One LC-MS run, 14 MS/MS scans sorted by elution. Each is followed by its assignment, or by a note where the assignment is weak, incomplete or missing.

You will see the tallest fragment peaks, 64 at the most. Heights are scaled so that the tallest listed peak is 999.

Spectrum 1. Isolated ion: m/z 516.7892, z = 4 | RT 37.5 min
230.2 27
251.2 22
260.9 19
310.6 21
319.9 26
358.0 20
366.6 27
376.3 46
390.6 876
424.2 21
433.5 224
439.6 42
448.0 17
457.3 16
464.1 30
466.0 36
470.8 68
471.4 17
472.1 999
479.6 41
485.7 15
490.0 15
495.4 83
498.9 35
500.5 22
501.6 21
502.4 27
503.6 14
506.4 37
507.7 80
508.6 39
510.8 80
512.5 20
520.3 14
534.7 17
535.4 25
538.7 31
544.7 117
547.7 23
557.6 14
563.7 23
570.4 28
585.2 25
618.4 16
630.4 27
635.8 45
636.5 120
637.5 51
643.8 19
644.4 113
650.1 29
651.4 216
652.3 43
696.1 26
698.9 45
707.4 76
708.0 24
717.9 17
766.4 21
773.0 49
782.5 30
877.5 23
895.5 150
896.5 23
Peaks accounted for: 376.3 = y(1); 651.4 = y(4); 766.4 = y(5); 895.5 = y(6); 782.5 = y(10)^2; 390.6 = b(6)^3; 707.4 = b(8)^2; 472.1 = b(8)^3; 773.0 = b(9)^2; 544.7 = b(10)^3; 433.5 = y(2) or b(7)^3; 652.3 = y(4)+i; 896.5 = y(6)+i
Leading candidate: (tmt)-RDVK(tmt)PDEDMSGK(tmt)
Chance of being right: 99%
Also possible: n/a

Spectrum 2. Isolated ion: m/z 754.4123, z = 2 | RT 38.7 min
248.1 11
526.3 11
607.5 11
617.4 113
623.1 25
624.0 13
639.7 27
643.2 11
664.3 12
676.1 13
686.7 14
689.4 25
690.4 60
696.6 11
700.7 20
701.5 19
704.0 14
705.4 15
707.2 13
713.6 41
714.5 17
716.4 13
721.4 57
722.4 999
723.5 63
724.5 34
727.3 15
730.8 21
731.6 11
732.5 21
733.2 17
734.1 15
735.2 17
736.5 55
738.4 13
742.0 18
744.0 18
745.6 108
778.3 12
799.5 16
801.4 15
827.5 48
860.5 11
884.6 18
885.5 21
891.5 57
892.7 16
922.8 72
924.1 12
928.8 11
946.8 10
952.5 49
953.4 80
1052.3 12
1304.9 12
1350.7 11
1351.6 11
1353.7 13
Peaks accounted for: 617.4 = y(4); 891.5 = b(6); 713.6 = y(5)-NH3; 689.4 = b(4)-H2O; 690.4 = b(4)-NH3; 745.6 = precursor-H2O^2; 714.5 = y(5)-NH3+i
Leading candidate: (tmt)-SM(ox)NEAIPSGK(tmt)
Chance of being right: 90%
Also possible: n/a

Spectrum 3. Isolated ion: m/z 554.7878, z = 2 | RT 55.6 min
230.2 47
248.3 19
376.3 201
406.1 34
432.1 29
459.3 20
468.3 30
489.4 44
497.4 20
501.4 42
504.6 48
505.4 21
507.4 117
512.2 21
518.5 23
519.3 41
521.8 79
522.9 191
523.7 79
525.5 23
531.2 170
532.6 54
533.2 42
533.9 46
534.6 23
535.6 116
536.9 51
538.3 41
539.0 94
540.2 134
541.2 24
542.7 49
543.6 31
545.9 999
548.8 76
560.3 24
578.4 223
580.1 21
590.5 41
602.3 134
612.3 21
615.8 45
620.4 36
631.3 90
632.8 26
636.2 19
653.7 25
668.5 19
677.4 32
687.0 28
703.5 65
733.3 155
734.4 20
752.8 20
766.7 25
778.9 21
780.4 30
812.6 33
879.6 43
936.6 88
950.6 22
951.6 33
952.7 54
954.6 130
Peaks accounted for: 376.3 = y(1); 507.4 = y(2); 578.4 = y(3); 677.4 = y(4); 432.1 = b(4); 531.2 = b(5); 602.3 = b(6); 733.3 = b(7); 489.4 = y(2)-H2O; 545.9 = precursor-H2O^2
Leading candidate: (ac)-MNSGVAMK(tmt)
Chance of being right: 99%
Also possible: n/a

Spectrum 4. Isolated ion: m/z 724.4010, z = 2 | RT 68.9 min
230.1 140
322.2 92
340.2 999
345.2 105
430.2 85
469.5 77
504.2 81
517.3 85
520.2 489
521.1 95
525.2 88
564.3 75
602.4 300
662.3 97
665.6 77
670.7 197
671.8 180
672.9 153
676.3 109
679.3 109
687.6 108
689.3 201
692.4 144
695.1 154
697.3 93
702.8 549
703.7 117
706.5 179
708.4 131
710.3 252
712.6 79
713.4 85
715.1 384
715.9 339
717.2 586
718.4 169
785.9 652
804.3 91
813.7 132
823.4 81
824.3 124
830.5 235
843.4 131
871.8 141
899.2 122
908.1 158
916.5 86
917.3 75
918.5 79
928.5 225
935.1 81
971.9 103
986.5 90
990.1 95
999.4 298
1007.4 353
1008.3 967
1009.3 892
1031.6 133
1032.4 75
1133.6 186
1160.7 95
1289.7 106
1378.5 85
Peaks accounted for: 430.2 = b(2); 517.3 = b(3); 916.5 = b(7); 1031.6 = b(8); 1160.7 = b(9); 715.1 = precursor-H2O^2; 1032.4 = b(8)+i
Leading candidate: (tmt)-SISSVNVDELR
Chance of being right: 90%
Also possible: n/a

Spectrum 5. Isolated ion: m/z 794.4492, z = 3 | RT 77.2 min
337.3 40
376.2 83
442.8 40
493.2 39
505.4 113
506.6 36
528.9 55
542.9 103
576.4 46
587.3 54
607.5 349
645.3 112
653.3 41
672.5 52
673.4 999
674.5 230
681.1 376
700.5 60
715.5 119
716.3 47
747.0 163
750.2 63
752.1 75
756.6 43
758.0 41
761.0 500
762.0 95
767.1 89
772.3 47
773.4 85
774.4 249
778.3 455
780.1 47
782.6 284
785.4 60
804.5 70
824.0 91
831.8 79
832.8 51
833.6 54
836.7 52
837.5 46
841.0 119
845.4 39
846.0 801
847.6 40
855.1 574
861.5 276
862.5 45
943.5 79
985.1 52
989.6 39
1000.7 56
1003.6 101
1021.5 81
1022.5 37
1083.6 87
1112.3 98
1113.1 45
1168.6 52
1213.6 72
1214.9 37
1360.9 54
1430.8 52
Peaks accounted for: 376.2 = y(1); 505.4 = y(2); 576.4 = y(3); 673.4 = y(4); 337.3 = y(4)^2; 774.4 = y(5); 861.5 = y(6); 1021.5 = y(7); 1168.6 = y(8); 587.3 = b(1); 700.5 = b(2); 442.8 = b(4)^2; 542.9 = b(6)^2; 1213.6 = b(7); 607.5 = b(7)^2; 1360.9 = b(8); 681.1 = b(8)^2; 761.0 = b(9)^2; 804.5 = b(10)^2; 855.1 = b(11)^2; 846.0 = b(11)-H2O^2; 1003.6 = b(14)^2 or y(7)-H2O; 506.6 = y(2)+i; 674.5 = y(4)+i; 862.5 = y(6)+i; 1022.5 = y(7)+i
Leading candidate: (tmt)-K(tmt)IPSTVEFC(cam)STPAEK(tmt)
Chance of being right: 99%
Also possible: n/a

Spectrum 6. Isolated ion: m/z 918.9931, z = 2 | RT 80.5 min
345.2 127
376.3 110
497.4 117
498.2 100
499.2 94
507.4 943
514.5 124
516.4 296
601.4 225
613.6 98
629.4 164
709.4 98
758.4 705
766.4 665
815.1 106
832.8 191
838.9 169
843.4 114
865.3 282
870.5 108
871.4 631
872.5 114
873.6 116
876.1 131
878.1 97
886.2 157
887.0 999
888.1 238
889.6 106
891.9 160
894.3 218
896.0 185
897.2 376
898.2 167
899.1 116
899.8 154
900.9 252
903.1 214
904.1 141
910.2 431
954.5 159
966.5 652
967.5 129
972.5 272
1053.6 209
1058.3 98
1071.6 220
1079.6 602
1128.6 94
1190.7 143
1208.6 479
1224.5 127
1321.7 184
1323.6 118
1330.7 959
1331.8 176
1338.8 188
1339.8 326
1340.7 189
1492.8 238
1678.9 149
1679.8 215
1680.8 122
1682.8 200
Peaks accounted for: 376.3 = y(1); 507.4 = y(2); 709.4 = y(4); 766.4 = y(5); 865.3 = y(6); 966.5 = y(7); 1079.6 = y(8); 1208.6 = y(9); 1321.7 = y(10); 1492.8 = y(12); 345.2 = b(1); 629.4 = b(4); 758.4 = b(5); 871.4 = b(6); 972.5 = b(7); 1071.6 = b(8); 1128.6 = b(9); 1330.7 = b(11); 1190.7 = y(9)-H2O; 954.5 = b(7)-H2O; 1053.6 = b(8)-H2O; 601.4 = a(4); 843.4 = a(6); 910.2 = precursor-H2O^2; 872.5 = b(6)+i; 967.5 = y(7)+i; 1331.8 = b(11)+i
Leading candidate: (tmt)-DGNIEITVGSDMK(tmt)
Chance of being right: 99%
Also possible: n/a

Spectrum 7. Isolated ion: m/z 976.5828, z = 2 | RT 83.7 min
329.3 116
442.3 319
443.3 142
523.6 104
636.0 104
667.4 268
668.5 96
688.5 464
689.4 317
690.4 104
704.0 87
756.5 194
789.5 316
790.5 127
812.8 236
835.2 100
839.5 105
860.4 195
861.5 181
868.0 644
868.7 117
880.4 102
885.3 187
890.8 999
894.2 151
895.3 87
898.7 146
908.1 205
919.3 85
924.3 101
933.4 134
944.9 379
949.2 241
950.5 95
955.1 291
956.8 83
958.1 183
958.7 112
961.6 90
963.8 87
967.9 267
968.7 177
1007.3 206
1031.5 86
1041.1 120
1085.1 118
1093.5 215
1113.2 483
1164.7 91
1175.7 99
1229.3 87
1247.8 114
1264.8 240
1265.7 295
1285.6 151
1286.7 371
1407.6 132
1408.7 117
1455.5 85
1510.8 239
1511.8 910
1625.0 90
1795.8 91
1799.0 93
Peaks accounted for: 688.5 = y(4); 789.5 = y(5); 860.4 = y(6); 1285.6 = y(10); 1510.8 = y(12); 329.3 = b(1); 442.3 = b(2); 667.4 = b(4); 1264.8 = b(10); 961.6 = b(7)-H2O; 1247.8 = b(10)-NH3; 967.9 = precursor-H2O^2; 668.5 = b(4)+i; 790.5 = y(5)+i
Leading candidate: (tmt)-VLPQPTNLATPNTK(tmt)
Chance of being right: 90%
Also possible: n/a

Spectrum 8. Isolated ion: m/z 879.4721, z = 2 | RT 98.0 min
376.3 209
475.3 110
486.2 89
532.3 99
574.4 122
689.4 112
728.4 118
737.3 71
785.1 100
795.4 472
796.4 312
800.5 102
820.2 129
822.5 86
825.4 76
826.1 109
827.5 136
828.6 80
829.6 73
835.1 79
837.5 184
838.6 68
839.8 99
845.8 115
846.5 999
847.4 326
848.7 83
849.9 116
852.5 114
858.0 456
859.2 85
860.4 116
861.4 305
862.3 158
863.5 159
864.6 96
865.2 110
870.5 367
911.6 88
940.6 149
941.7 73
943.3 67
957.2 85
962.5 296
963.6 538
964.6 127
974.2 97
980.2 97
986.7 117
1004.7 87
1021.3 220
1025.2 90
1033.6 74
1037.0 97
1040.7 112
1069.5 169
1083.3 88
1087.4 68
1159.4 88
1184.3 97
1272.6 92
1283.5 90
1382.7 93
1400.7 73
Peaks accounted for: 689.4 = y(5); 1159.4 = y(9); 1272.6 = y(10); 1400.7 = y(11); 486.2 = b(2); 728.4 = b(4); 827.5 = b(5); 940.6 = b(6); 1069.5 = b(7); 1382.7 = y(11)-H2O; 870.5 = precursor-H2O^2; 828.6 = b(5)+i; 941.7 = b(6)+i
Leading candidate: (tmt)-QQLEVLEQEAWR
Chance of being right: 90%
Also possible: n/a

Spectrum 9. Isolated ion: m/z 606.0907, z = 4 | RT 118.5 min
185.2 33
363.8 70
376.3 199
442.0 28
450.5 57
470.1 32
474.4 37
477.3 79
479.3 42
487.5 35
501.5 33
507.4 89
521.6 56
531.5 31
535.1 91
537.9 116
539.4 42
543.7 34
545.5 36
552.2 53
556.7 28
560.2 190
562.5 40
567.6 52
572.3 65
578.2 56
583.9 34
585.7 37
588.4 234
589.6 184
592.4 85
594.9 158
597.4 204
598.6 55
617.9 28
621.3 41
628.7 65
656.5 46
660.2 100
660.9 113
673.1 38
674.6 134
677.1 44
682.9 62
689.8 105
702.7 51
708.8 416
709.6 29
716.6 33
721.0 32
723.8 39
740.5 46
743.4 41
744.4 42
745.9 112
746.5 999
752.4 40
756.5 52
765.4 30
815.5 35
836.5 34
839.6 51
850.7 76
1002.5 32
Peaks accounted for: 376.3 = y(1); 507.4 = y(2); 621.3 = y(3); 617.9 = y(9)^2; 674.6 = y(10)^2; 752.4 = y(12)^2; 839.6 = y(14)^2; 744.4 = b(5); 537.9 = b(9)^2
Leading candidate: (tmt)-QVSSLSSGVIQEALATNMK(tmt)
Chance of being right: 90%
Also possible: n/a

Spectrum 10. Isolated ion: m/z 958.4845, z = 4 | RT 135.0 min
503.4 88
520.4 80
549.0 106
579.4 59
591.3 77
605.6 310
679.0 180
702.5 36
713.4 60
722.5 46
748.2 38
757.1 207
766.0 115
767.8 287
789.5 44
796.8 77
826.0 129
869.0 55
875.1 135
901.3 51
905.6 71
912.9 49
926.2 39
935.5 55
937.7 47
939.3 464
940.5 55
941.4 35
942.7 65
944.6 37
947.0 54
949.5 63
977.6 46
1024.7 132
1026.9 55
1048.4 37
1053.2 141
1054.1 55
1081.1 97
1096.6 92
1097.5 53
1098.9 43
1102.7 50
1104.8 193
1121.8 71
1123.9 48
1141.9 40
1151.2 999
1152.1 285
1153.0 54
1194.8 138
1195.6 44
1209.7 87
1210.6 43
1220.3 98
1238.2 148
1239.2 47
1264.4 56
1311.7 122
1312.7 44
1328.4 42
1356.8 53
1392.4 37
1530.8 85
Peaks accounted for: 520.4 = y(3); 591.3 = y(4); 901.3 = y(6); 1048.4 = y(7); 944.6 = y(12)^2; 1024.7 = y(13)^2; 1053.2 = y(14)^2; 1102.7 = y(15)^2; 767.8 = y(16)^3; 1194.8 = y(17)^2; 1238.2 = y(18)^2; 826.0 = y(18)^3; 1311.7 = y(19)^2; 875.1 = y(19)^3; 579.4 = b(3); 789.5 = b(5); 949.5 = b(6); 1096.6 = b(7); 549.0 = b(7)^2; 1209.7 = b(8); 605.6 = b(8)^2; 1356.8 = b(9); 679.0 = b(9)^2; 1264.4 = b(18)^2; 1328.4 = b(19)^2; 1392.4 = b(20)^2; 503.4 = y(3)-NH3; 766.0 = y(11)^2 or b(11)^2; 1151.2 = y(16)^2 or b(16)^2; 1530.8 = b(11) or y(11); 1097.5 = b(7)+i; 1210.6 = b(8)+i
Leading candidate: (tmt)-VSYPLC(cam)FIFSSPVGC(cam)K(tmt)PEQQM(ox)M(ox)YAGSK(tmt)
Chance of being right: 99%
Also possible: n/a

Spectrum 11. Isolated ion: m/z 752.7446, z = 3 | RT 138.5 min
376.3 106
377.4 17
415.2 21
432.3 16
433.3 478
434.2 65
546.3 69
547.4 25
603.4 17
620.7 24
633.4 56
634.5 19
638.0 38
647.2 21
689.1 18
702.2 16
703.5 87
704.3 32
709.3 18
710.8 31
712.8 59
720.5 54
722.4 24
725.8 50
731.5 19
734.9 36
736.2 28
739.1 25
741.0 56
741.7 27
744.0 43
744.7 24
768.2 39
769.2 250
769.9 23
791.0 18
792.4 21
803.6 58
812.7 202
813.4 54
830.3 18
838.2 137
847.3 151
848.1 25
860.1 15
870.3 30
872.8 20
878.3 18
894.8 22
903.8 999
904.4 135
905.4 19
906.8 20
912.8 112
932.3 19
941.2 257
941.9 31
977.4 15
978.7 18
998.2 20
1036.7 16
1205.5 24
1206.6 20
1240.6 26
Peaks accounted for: 376.3 = y(1); 433.3 = y(2); 546.3 = y(3); 633.4 = y(4); 720.5 = y(5); 1205.5 = b(9); 769.2 = b(12)^2; 812.7 = b(13)^2; 912.8 = b(15)^2; 941.2 = b(16)^2; 415.2 = y(2)-H2O; 703.5 = b(11)-H2O^2; 903.8 = b(15)-H2O^2; 847.3 = b(14)-H2O^2 or b(14)-NH3^2; 377.4 = y(1)+i; 434.2 = y(2)+i; 547.4 = y(3)+i; 634.5 = y(4)+i; 1206.6 = b(9)+i
Leading candidate: (tmt)-SYPDVSVDISMLSSLGK(tmt)
Chance of being right: 99%
Also possible: n/a

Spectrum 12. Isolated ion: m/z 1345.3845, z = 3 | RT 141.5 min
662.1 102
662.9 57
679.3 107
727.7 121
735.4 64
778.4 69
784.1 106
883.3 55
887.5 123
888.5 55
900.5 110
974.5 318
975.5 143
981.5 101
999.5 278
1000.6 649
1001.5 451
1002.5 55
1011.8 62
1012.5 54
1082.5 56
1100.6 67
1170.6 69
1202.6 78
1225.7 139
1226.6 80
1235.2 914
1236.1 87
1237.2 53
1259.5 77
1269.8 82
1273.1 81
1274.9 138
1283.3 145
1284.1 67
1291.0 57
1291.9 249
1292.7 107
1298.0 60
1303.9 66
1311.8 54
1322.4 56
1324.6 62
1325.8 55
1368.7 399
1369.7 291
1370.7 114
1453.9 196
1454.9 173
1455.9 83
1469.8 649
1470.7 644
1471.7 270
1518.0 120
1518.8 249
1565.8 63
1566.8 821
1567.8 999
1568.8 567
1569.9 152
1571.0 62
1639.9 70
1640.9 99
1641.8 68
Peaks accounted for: 679.3 = y(6); 778.4 = y(7); 974.5 = y(9); 1170.6 = y(11); 1368.7 = y(13); 1469.8 = y(14); 735.4 = y(14)^2; 1568.8 = y(15); 1639.9 = y(16); 1011.8 = y(20)^2; 1518.0 = y(30)^2; 887.5 = b(7); 1000.6 = b(8); 1269.8 = b(11); 1453.9 = b(13); 1566.8 = b(14); 784.1 = b(14)^2; 1283.3 = b(24)^2; 888.5 = b(7)+i; 975.5 = y(9)+i; 1001.5 = b(8)+i; 1369.7 = y(13)+i; 1454.9 = b(13)+i; 1470.7 = y(14)+i; 1567.8 = b(14)+i; 1569.9 = y(15)+i
Leading candidate: (tmt)-AMQAAGQIPATALLPTM(ox)TPDGLAVTPTPVPVVGSQMTR
Chance of being right: 90%
Also possible: n/a

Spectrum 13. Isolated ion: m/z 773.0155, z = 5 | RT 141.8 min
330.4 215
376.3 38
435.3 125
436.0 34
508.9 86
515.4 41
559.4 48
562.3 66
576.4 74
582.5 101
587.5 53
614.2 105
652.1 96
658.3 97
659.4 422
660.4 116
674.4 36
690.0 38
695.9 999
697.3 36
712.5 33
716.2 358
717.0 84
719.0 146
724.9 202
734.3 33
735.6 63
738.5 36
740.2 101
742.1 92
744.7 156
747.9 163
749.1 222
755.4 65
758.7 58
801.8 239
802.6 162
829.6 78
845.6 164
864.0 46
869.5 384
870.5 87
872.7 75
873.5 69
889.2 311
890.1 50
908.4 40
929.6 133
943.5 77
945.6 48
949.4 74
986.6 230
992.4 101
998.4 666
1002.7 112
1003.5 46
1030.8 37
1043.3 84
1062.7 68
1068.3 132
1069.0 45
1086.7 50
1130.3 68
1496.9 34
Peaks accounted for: 376.3 = y(1); 562.3 = y(3); 659.4 = y(4); 330.4 = y(4)^2; 869.5 = y(6); 435.3 = y(6)^2; 801.8 = y(12)^2; 845.6 = y(13)^2; 889.2 = y(14)^2; 945.6 = y(15)^2; 1002.7 = y(16)^2; 559.4 = b(8)^2; 652.1 = b(10)^2; 716.2 = b(11)^2; 829.6 = b(13)^2; 986.6 = b(16)^2; 1043.3 = b(17)^2; 1086.7 = b(18)^2; 1130.3 = b(19)^2; 1496.9 = b(25)^2; 755.4 = y(5)-NH3; 712.5 = b(4)-NH3; 508.9 = b(7)^2 or y(7)^2; 929.6 = b(15)^2 or b(6); 660.4 = y(4)+i; 870.5 = y(6)+i
Leading candidate: (tmt)-RLETEASTGQQLNSLNLSSPFDLNFPLPGEK(tmt)
Chance of being right: 99%
Also possible: n/a

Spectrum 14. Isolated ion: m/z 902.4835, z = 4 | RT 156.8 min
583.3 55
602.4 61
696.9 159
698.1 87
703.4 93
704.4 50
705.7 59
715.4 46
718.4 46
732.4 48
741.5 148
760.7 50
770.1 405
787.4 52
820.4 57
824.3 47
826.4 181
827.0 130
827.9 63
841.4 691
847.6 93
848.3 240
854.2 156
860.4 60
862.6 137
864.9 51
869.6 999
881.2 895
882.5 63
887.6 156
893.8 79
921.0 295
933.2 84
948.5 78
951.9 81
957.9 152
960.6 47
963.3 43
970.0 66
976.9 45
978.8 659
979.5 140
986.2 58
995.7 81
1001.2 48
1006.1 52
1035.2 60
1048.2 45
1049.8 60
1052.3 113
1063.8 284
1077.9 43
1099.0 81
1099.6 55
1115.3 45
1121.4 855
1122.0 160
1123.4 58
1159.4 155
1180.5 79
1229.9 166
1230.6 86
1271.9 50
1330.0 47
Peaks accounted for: 862.6 = y(6); 978.8 = y(16)^2; 1035.2 = y(17)^2; 1063.8 = y(18)^2; 1099.0 = y(19)^2; 1052.3 = b(7); 741.5 = b(12)^2; 770.1 = b(13)^2; 921.0 = y(15)-H2O^2
Leading candidate: (tmt)-VAM(ox)NVYELSSAAGLPC(cam)EIDPALVVALSSQK(tmt)
Chance of being right: 60%
Also possible: n/a

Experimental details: The biological material was derived from Homo sapiens. Recorded for this sample: fraction: 17. Digestion was done with trypsin. The peptide ions were fragmented by CID; the mass spectrometer was Orbitrap Fusion Lumos. Expect fragment mass errors of up to 0.5 m/z.